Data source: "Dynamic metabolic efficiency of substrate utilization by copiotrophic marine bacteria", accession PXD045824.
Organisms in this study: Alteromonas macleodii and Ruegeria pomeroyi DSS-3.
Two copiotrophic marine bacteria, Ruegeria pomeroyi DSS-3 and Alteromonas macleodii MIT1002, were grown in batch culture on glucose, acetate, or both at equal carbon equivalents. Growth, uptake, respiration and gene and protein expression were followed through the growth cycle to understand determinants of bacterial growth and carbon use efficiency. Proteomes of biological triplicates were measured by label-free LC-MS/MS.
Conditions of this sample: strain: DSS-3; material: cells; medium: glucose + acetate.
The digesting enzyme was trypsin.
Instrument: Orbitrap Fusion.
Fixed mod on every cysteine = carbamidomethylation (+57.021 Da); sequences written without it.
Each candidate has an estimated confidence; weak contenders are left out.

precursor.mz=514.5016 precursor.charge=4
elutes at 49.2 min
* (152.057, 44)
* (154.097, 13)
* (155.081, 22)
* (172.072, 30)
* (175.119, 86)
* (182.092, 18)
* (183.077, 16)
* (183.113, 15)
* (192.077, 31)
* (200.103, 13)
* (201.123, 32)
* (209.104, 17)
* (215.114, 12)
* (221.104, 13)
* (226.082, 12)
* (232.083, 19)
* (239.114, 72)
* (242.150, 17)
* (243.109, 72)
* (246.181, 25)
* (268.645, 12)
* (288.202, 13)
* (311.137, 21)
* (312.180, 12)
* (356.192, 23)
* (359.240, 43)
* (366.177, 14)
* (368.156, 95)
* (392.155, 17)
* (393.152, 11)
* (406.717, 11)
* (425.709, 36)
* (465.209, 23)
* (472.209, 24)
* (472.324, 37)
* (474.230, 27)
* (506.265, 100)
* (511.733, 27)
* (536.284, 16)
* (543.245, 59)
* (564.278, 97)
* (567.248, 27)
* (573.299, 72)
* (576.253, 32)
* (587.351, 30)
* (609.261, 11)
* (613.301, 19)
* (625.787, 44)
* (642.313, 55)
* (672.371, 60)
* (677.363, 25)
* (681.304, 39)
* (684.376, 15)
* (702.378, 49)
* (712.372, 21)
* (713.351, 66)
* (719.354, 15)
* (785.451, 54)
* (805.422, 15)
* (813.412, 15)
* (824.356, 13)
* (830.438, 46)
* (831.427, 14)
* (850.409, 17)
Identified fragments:
mz,ion
175.119,y1+
312.180,y2+
472.209,y3+
543.245,y4+
642.313,y5+
713.351,y6+
850.409,y7+
425.709,y7++
511.733,y9++
576.253,y10++
625.787,y11++
239.114,b2+
368.156,b3+
465.209,b4+
564.278,b5+
677.363,b6+
805.422,b7+
567.248,y10-H2O++
681.304,y12-NH3++
221.104,b2-H2O+
536.284,a5+
209.104,internal-HA
242.150,internal-LQ
Top candidate: THEPVLQVEGDHAVACHR
Conf.: confident, 99%
Modified residues: only the fixed ones
Chemical formula: C86H135N29O28S
Theoretical neutral mass: 2053.9752 Da
Matched intensity: 45%
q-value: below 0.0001
Source protein: Oligopeptide ABC transporter, ATP-binding protein (SPO0702, Q5LVJ9)
Observed mass: 2053.977 Da
Probably mixed in: NGALVVSPDR [z=2] - b2+ 172.072, b3+ 243.109, b4+ 356.192, y4+ 474.230, y5+ 573.299, y6+ 672.371, y7+ 785.451